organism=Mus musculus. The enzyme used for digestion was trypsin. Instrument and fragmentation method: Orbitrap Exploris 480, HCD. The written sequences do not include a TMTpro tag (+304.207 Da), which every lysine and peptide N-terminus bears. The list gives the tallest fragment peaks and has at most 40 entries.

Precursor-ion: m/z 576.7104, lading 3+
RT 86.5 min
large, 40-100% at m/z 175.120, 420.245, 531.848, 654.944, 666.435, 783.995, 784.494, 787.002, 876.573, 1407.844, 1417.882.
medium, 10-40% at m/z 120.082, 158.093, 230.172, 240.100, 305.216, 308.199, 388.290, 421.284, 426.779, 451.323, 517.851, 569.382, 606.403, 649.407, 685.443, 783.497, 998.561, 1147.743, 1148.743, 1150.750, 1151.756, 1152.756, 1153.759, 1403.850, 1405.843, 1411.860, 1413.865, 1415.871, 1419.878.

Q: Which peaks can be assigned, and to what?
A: y1-NH3 (158.093), y1 (175.120), tag ion (305.216), int PLP (308.199), b1 (420.245), int LPPL (421.284), b2^2+ (426.779), b4^2+ (531.848), y5 (569.382), y6-NH3 (649.407), y9^2+ (654.944), y6 (666.435), b7^2+ (685.443), y8 (876.573)

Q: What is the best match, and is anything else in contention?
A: DKPLPPLLAR (0.99)

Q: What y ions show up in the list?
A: y1, y5, y6, y8 and y9.

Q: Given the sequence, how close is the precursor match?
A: The theoretical m/z is 576.7058, which gives an error of +8.0 ppm.

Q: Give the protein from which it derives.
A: Chromodomain-helicase-DNA-binding protein 5 (Chd5, A2A8L1), residues 1407 to 1416 (other genes whose proteins hold it: 2).